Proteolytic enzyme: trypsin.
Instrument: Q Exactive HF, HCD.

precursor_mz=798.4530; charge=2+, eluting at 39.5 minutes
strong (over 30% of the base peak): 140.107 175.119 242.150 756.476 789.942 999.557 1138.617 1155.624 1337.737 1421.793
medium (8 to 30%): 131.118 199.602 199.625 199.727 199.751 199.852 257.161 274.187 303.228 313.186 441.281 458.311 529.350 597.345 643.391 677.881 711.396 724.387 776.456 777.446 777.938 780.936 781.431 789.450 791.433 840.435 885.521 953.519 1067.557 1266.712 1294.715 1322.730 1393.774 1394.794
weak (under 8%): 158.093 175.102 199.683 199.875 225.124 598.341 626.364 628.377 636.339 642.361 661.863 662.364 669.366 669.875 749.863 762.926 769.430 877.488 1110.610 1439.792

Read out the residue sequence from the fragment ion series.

Precursor (2+) at m/z 798.4530: neutral mass 1594.891 Da.

From the C-terminus, the y series, with water plus one proton (19.018) as its origin:
y1 175.119: +156.101 = R
y2 274.187: +99.068 = V
y? 458.311: +184.124 = a gap that may be A + L/I (this step gives no order)
y? 529.350: +71.039 = A
y? 643.391: +114.041 = N
y? 756.476: +113.085 = L/I
y? 885.521: +129.045 = E
y? 999.557: +114.036 = N
Whole peptide (MH+) minus the last y ion: 596.34 = unidentified residues

The b ions, taken from the N-terminus, build up from a proton (1.007):
b2 242.150: +241.143 = a gap that may be L/I + Q (this step gives no order)
b3 313.186: +71.036 = A
b5 597.345: +284.159 = a gap that may be Q + R (this step gives no order)
b6 711.396: +114.051 = N
b7 840.435: +129.039 = E
b8 953.519: +113.084 = L/I
b9 1067.557: +114.038 = N
b11 1322.730: +255.173 = a gap that may be R + V (this step gives no order)
b12 1421.793: +99.063 = V
Spacing between the final b ion and MH+ minus water: 156.10 = R

Putting the steps together: [241.143 Da]A[284.159 Da]NELNA[184.124 Da]VR. This is not a full sequence. L stands for leucine or isoleucine, which have the same mass.

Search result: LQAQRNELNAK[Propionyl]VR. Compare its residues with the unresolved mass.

The gap of 241.143 is LQ, calculated 241.143.
The gap of 284.159 is QR, calculated 284.160.
The gap of 184.124 is K[Propionyl], calculated 184.121.
Its calculated mass is 1594.890 Da, and the precursor gives 1594.891.

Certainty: 90%
Peak identities:
175.119: y1+
789.942: p-NH3++
999.557: y8+
242.150: b2+
756.476: y6+
1337.737: y11-NH3+
1138.617: b10+
1421.793: b12+
840.435: b7+
789.450: p-H2O++
643.391: y5+
597.345: b5+
1322.730: b11+
885.521: y7+
257.161: y2-NH3+
1067.557: b9+
313.186: b3+
458.311: y3+
529.350: y4+
953.519: b8+
677.881: y11++
711.396: b6+
1266.712: y10-NH3+
441.281: y3-NH3+
274.187: y2+
662.364: b11++ M+1
661.863: b11++
225.124: b2-NH3+
158.093: y1-NH3+
626.364: y5-NH3+
1110.610: a10+
669.366: y11-NH3++
642.361: y10++